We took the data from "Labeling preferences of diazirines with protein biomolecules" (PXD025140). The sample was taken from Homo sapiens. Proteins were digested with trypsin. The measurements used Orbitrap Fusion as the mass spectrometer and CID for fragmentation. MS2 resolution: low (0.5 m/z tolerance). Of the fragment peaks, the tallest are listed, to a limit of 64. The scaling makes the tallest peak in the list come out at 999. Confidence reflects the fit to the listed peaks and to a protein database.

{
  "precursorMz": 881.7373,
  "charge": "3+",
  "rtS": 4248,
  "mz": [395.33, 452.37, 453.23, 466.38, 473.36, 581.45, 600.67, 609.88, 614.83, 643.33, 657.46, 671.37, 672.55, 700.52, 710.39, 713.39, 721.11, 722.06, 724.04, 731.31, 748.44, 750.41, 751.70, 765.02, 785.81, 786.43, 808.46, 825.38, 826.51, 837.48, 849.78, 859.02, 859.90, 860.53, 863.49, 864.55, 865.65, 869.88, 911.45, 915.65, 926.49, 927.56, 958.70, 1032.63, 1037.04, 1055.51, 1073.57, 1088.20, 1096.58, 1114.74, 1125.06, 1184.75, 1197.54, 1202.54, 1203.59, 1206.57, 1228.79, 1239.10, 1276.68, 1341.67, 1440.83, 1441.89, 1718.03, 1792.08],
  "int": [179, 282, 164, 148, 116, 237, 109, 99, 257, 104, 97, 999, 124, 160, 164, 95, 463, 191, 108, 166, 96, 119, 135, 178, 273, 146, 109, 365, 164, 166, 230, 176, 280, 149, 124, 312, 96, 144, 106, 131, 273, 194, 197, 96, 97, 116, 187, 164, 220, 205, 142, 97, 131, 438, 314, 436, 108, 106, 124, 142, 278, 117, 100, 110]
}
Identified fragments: y3 395.33, y4 452.37, y5 581.45, y6 710.39, y7 825.38, y8 926.49, y9 1073.57, y10 1202.54, y13 2+ 765.02, y15 2+ 864.55, y18 2+ 1037.04, b2 473.36, b4 657.46, b5 786.43, b6 915.65, b8 1114.74, b9 1228.79, b10 1341.67, b10 2+ 671.37, b11 1440.83, b11 2+ 721.11, b12 2+ 785.81, b13 2+ 859.02, y7-NH3 808.46, y9-H2O 1055.51, y7 isotope 826.51, y8 isotope 927.56, y10 isotope 1203.59, b11 isotope 1441.89
Rank 1: (tmt)-ENPSEEAQNLVEFTDEEGYGR isolated at M+1 - 90%
Molecular formula: C109[13C]4H169N28[15N]O44 | Theoretical neutral mass: 2641.1983 Da | Explained intensity: 56% | Cleavages seen: 16 of 20 | Neutral mass: 2642.190 Da (M+1 peak) | Stretches of unproven order: E1-N2, A7-Q8, Y19-R21